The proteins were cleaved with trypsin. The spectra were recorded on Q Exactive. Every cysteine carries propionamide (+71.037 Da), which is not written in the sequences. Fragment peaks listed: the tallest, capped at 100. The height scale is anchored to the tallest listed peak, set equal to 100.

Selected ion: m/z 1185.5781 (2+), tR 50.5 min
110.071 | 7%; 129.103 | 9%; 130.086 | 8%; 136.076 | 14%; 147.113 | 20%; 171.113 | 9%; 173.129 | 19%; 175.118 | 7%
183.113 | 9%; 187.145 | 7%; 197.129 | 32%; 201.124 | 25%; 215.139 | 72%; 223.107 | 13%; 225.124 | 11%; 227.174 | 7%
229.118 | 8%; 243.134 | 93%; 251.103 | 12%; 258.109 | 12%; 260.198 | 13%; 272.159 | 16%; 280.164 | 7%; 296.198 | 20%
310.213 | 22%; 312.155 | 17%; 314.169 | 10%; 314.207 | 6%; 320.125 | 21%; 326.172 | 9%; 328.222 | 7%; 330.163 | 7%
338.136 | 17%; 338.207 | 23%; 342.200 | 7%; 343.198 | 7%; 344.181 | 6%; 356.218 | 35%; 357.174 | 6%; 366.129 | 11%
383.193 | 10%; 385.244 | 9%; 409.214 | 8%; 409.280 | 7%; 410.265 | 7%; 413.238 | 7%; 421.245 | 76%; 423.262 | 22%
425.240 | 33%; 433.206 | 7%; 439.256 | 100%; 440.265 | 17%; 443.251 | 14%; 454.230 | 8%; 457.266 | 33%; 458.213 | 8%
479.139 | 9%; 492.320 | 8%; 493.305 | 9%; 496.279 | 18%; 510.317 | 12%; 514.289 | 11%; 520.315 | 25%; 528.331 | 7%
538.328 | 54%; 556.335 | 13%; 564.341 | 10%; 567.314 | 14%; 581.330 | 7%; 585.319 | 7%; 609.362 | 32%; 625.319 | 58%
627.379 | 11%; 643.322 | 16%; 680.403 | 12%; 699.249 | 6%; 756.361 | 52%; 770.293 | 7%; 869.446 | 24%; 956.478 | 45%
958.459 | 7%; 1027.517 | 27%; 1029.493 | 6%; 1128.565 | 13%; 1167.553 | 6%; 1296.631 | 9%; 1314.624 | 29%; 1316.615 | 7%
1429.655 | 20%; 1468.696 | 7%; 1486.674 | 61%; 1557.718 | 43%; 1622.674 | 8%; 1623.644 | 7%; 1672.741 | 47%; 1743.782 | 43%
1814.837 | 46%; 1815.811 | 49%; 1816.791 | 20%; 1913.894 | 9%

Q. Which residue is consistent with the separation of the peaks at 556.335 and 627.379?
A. Measured gap 71.044 versus residue mass 71.037: a match to alanine (A).

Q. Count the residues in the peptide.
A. It contains 23 residues.

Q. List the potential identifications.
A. {"ELLTVAADAGDEGTASLMSDYIK": 0.99}

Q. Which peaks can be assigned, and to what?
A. 147.113 -> y1+; 260.198 -> y2+; 423.262 -> y3+; 625.319 -> y5+; 756.361 -> y6+; 869.446 -> y7+; 956.478 -> y8+; 1027.517 -> y9+; 1128.565 -> y10+; 1314.624 -> y12+; 1429.655 -> y13+; 1486.674 -> y14+; 1557.718 -> y15+; 1672.741 -> y16+; 1743.782 -> y17+; 1913.894 -> y19+; 243.134 -> b2+; 356.218 -> b3+; 457.266 -> b4+; 556.335 -> b5+; 627.379 -> b6+; 129.103 -> y1-H2O+; 130.086 -> y1-NH3+; 225.124 -> b2-H2O+; 338.207 -> b3-H2O+; 439.256 -> b4-H2O+; 538.328 -> b5-H2O+; 609.362 -> b6-H2O+; 680.403 -> b7-H2O+; 1167.553 -> b12-H2O+; 215.139 -> a2+; 328.222 -> a3+; 171.113 -> internal-VA; 173.129 -> internal-TV-CO; 183.113 -> internal-TV-H2O; 201.124 -> internal-TV; 227.174 -> internal-LL; 258.109 -> internal-AAD; 272.159 -> internal-TVA; 296.198 -> internal-LTV-H2O; 314.207 -> internal-LTV; 343.198 -> internal-TVAA; 366.129 -> internal-SDY; 385.244 -> internal-LTVA; 136.076 -> Y immonium

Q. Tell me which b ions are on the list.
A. b2, b3, b4, b5 and b6.